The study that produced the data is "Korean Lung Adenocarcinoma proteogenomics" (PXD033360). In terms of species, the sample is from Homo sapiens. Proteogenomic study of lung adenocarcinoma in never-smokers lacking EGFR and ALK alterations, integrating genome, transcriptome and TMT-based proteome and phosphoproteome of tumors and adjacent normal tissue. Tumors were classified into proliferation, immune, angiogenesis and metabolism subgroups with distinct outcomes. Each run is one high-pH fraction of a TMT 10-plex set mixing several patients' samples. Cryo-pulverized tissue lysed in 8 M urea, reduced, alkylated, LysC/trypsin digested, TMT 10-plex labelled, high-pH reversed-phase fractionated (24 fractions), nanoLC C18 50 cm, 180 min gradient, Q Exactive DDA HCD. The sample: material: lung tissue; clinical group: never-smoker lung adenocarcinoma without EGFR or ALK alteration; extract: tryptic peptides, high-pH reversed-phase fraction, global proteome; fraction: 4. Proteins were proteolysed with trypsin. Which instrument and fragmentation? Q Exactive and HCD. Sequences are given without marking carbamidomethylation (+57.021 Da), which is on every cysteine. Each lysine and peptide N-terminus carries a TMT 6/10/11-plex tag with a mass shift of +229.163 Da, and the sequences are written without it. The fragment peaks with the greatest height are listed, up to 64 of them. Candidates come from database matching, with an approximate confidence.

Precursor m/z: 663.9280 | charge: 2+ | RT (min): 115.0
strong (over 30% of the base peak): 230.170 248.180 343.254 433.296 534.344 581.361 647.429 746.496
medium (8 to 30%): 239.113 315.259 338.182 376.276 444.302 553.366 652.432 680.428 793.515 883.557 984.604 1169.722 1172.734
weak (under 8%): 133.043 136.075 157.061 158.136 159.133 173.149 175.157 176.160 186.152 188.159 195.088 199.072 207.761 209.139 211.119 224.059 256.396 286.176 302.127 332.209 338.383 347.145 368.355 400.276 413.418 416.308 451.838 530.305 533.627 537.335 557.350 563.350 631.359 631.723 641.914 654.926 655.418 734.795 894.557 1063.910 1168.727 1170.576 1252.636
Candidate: LTHVLTGK - 99%
Modified residues: only the fixed ones
Error: -1.7 ppm
Matched intensity: 75%
Protein match: Stromal cell-derived factor 2-like protein 1 (SDF2L1, Q9HCN8)
Position in protein: 106-113
Organism: Homo sapiens
Order not shown by the fragments: none
Labelled peaks: 376.276: y1; 433.296: y2; 534.344: y3; 647.429: y4; 746.496: y5; 883.557: y6; 984.604: y7; 343.254: b1; 444.302: b2; 581.361: b3; 680.428: b4; 793.515: b5; 894.557: b6; 563.350: b3-H2O; 315.259: a1; 416.308: a2; 553.366: a3; 652.432: a4; 654.926: parent-H2O(2+); 655.418: parent-NH3(2+); 211.119: int TH-CO; 239.113: int TH; 338.182: int THV; 230.170: intact tag